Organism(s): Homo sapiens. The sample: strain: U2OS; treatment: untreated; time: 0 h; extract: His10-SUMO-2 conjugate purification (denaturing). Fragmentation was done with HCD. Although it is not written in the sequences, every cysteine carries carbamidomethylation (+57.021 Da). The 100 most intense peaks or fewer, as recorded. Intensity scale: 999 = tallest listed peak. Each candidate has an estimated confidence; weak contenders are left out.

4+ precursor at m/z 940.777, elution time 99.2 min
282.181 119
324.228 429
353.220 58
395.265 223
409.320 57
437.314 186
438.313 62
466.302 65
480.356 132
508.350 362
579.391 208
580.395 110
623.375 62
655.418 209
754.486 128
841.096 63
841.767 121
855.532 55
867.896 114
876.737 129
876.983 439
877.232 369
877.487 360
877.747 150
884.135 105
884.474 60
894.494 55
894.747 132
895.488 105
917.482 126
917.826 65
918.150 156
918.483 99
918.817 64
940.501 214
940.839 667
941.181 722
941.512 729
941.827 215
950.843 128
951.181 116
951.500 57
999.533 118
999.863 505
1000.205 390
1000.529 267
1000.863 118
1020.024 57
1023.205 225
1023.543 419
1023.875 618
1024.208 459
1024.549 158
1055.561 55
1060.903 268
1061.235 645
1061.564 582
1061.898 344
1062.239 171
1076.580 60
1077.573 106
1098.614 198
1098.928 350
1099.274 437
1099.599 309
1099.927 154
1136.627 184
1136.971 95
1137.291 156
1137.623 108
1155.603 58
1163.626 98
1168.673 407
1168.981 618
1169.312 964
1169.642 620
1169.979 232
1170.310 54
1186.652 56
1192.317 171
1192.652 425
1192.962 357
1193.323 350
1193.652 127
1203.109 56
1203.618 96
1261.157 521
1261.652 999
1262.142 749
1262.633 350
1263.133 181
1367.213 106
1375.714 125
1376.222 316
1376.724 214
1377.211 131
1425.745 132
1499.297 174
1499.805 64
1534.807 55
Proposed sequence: ALAPLLLAFVTKPN[Deamidated]SALESCSFARHSLLQTLYKV
Match probability: 0.65
Alternatives: ALAPLLLAFVTKPNSALESCSFARHSLLQTLYKV selected as M+1 0.25
Species: Homo sapiens
Precursor neutral mass: 3759.079 Da
Annotated peaks under the best match:
| m/z | ion |
|---|---|
| 282.181 | internal LAP |
| 324.228 | internal PLL |
| 353.220 | b4 |
| 395.265 | internal LAPL |
| 437.314 | internal PLLL |
| 438.313 | a5 |
| 466.302 | b5 |
| 508.350 | internal PLLLA |
| 579.391 | b6 |
| 580.395 | b6 M+1 |
| 623.375 | y5 |
| 655.418 | internal PLLLAF |
| 876.983 | y31^4 |
| 877.232 | y31^4 M+1 |
| 877.487 | y31^4 M+2 |
| 884.135 | y23^3 |
| 884.474 | y23^3 M+1 |
| 894.747 | y32^4 |
| 950.843 | y25^3 |
| 951.181 | y25^3 M+1 |
| 999.863 | y26^3 |
| 1000.205 | y26^3 M+1 |
| 1020.024 | y17^2 |
| 1061.235 | y28^3 |
| 1061.564 | y28^3 M+1 |
| 1061.898 | y28^3 M+2 |
| 1062.239 | y28^3 M+3 |
| 1076.580 | y18^2 |
| 1098.928 | y29^3 |
| 1136.627 | y30^3 |
| 1136.971 | y30^3 M+1 |
| 1155.603 | y20^2 |
| 1168.981 | y31^3 |
| 1169.312 | y31^3 M+1 |
| 1169.642 | y31^3 M+2 |
| 1169.979 | y31^3 M+3 |
| 1192.652 | y32^3 |
| 1261.652 | y22^2 |
| 1367.213 | y24-H2O^2 |
| 1376.222 | y24^2 |
| 1376.724 | y24^2 M+1 |
| 1425.745 | y25^2 |
| 1499.297 | y26^2 |
| 1499.805 | y26^2 M+1 |
| 1534.807 | y27^2 |